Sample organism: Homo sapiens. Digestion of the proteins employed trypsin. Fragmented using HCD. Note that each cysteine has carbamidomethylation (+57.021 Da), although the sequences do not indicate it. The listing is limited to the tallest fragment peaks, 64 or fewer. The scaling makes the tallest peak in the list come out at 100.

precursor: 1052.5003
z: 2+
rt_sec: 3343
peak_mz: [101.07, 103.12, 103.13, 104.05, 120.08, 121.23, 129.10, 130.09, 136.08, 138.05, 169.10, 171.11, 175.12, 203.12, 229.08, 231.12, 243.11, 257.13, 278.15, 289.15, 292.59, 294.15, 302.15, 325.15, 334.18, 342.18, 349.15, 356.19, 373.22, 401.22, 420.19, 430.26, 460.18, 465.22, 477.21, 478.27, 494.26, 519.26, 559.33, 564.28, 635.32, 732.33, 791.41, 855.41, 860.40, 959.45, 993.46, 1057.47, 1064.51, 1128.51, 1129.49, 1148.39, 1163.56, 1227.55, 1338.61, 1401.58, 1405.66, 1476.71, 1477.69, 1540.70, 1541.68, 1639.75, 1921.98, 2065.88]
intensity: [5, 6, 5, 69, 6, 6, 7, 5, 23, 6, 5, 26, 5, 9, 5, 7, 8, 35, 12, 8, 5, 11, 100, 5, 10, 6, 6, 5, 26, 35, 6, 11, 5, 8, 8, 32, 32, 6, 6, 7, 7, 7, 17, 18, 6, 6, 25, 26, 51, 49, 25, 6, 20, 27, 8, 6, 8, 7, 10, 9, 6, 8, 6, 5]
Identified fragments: y2 = 278.15, y4 = 478.27, y7 = 855.41, y9 = 1057.47, y10 = 1128.51, y14 = 1540.70, b2 = 171.11, b3 = 302.15, b4 = 401.22, b5 = 564.28, b6 = 635.32, y1-H2O = 129.10, y1-NH3 = 130.09, y3-H2O = 373.22, y5-H2O = 559.33, y10-CH4SO = 1064.51, y12-NH3 = 1338.61, y14-CH4SO = 1476.71, b7-NH3 = 732.33, b8-NH3 = 860.40, b9-NH3 = 959.45, internal MV-CO = 203.12, internal MV = 231.12, internal NQ = 243.11, internal VYA = 334.18, internal NQV = 342.18, internal YAN = 349.15, internal MVYA = 465.22, internal YANQ = 477.21, immonium Q = 101.07, immonium M = 104.05, immonium Y = 136.08
Assignment: GLMVYANQVASDMM[Oxidation]VSLMK (confidence 0.55); or GLMVYANQVASDM[Oxidation]MVSLMK (confidence 0.35); or GLMVYANQVASDMMVSLM[Oxidation]K (confidence 0.05)
Protein's organism: Homo sapiens